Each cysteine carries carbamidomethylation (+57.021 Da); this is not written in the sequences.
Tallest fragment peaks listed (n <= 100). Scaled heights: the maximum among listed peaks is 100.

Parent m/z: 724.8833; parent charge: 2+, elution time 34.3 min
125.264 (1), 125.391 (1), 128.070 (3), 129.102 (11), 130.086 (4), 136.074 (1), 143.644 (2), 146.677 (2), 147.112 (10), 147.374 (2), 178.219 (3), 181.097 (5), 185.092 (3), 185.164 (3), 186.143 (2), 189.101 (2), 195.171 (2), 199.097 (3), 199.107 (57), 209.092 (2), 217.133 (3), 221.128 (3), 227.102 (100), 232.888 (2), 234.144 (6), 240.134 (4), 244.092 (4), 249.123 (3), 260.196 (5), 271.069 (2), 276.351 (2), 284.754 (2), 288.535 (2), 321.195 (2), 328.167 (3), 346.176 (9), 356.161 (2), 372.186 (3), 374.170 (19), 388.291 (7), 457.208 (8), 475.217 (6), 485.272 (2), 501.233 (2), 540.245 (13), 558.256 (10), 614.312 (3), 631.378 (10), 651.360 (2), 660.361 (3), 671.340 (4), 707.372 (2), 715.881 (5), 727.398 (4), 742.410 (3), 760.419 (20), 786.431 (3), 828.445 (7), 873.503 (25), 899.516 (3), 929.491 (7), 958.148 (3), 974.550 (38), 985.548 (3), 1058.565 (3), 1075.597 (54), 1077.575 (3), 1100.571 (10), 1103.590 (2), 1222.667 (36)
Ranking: {"[Delta:H(2)C(2)]-EAFTTIENEKIK": "60%"}
Annotated peaks:
a1 128.07
y1-18 129.10
y1-17 130.09
y1 147.11
a2 199.11
b2-18 209.09
int. FT-28 221.13
b2 227.10
int. EN 244.09
int. FT 249.12
y2 260.20
a3 346.18
b3-18 356.16
int. NEK 372.19
b3 374.17
y3 388.29
b4-18 457.21
b4 475.22
int. NEKI 485.27
int. ENEK 501.23
b5-18 558.26
y5 631.38
b6-18 671.34
prec-18^2 715.88
y6-18 742.41
y6 760.42
y7 873.50
y8 974.55
y9-17 1058.57
y9 1075.60
y10 1222.67

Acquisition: Sample organism: Flavobacterium johnsoniae UW101. Sample details: strain: UW101; extract: SDS-PAGE gel bands, trypsin digest. Protease for the digest: trypsin. Instrument for these spectra: Orbitrap Fusion Lumos.